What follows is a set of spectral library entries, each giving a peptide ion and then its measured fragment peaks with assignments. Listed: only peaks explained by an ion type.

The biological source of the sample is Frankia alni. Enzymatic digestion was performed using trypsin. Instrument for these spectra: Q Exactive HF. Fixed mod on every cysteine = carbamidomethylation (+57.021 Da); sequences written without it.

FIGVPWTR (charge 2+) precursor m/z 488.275
(120.0810 | 999) [immonium F];
(233.1646 | 995) [a2];
(86.0970 | 936) [immonium L/I];
(715.3886 | 797) [y6];
(559.2992 | 725) [y4];
(261.1599 | 292) [b2];
(318.1819 | 265) [b3];
(72.0815 | 219) [immonium V];
(175.1188 | 201) [y1];
(70.0658 | 183) [immonium P];
(542.2708 | 103) [y4-NH3];
(143.1173 | 66) [internal IG-CO];
(828.4701 | 60) [y7];
(171.1121 | 39) [internal IG];
(280.1515 | 37) [y4^2+];
(284.1401 | 34) [internal PW];
(112.0866 | 20) [immonium R-NH3]
Confidence: highly likely, 95%

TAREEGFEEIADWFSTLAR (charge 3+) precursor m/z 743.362
(159.0916 | 999) [immonium W];
(1049.4552 | 711) [b9];
(694.3885 | 518) [y6];
(995.4878 | 480) [y8];
(1066.5320 | 409) [y9];
(547.3214 | 355) [y5];
(1348.6086 | 234) [b12];
(880.4647 | 233) [y7];
(529.3049 | 232) [y5-H2O];
(920.4135 | 227) [b8];
(175.1190 | 211) [y1];
(243.1326 | 203) [internal EI];
(525.2276 | 180) [b9^2+];
(791.3664 | 163) [b7];
(215.1387 | 148) [internal TL];
(460.2825 | 108) [y4];
(259.0911 | 50) [internal EE];
(1162.5396 | 47) [b10];
(246.1553 | 45) [y2];
(1179.6154 | 44) [y10];
(373.2095 | 42) [internal STLA]
Confidence: almost certain, 99%